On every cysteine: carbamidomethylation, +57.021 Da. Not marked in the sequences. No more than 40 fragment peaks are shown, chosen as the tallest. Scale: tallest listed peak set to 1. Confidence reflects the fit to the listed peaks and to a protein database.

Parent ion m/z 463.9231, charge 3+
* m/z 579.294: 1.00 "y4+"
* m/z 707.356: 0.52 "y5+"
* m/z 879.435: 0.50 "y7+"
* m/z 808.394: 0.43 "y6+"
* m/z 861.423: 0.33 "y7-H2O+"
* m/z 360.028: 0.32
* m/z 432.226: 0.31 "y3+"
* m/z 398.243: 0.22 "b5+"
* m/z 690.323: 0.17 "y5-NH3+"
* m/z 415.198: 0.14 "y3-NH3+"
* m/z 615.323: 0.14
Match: VAAVGIATQFQER [0.99]
PTMs: none; Calculated monoisotopic mass: 1388.7412 Da; Bonds covered: 6 of 12; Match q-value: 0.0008; Order not shown by the fragments: V1-G5, Q11-R13

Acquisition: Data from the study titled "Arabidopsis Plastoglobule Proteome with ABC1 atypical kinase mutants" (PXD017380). The origin of the sample is Arabidopsis thaliana. The proteins had been digested by trypsin. Which instrument? Q Exactive.